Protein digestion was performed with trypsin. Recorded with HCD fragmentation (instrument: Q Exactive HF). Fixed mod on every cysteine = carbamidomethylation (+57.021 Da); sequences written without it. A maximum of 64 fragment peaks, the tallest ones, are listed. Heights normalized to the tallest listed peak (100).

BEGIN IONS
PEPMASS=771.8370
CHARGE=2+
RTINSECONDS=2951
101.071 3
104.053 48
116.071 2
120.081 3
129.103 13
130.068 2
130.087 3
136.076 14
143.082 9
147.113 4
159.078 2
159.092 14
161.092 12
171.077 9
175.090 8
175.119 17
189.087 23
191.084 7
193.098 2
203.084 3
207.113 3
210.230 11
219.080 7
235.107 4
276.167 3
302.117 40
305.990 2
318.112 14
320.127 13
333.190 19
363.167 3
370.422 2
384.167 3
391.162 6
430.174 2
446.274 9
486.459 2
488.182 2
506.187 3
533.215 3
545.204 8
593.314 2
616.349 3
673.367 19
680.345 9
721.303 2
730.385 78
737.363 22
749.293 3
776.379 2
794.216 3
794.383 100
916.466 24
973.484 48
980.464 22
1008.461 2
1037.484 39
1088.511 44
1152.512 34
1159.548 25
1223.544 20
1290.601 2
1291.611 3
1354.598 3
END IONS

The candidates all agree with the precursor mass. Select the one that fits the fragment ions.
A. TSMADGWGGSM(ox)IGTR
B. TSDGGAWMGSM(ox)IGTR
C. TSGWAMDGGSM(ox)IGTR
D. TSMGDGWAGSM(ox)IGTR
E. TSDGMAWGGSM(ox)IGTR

The answer is A. Matched fragment ions of the b and y series: 18 for A, 10 for B, 12 for C, 12 for D and 13 for E.

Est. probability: 99%
Annotated peaks: [(104.05, "M immonium"), (159.08, "int. GT"), (159.09, "W immonium"), (161.09, "a2"), (171.08, "b2-18"), (175.09, "int. MA-28"), (175.12, "y1"), (189.09, "b2"), (191.08, "int. SM-28"), (203.08, "int. MA"), (219.08, "int. SM"), (276.17, "y2"), (302.12, "b3-18"), (318.11, "int. MAD"), (320.13, "b3"), (333.19, "y3"), (391.16, "b4"), (430.17, "int. ADGW"), (446.27, "y4"), (488.18, "b5-18"), (506.19, "b5"), (545.20, "b6-18"), (593.31, "y5"), (673.37, "y7-64"), (680.35, "y6"), (721.30, "a7"), (730.39, "y8-64"), (737.36, "y7"), (749.29, "b7"), (776.38, "y8-18"), (794.38, "y8"), (916.47, "y9-64"), (973.48, "y10-64"), (980.46, "y9"), (1037.48, "y10"), (1088.51, "y11-64"), (1152.51, "y11"), (1159.55, "y12-64"), (1223.54, "y12"), (1354.60, "y13")]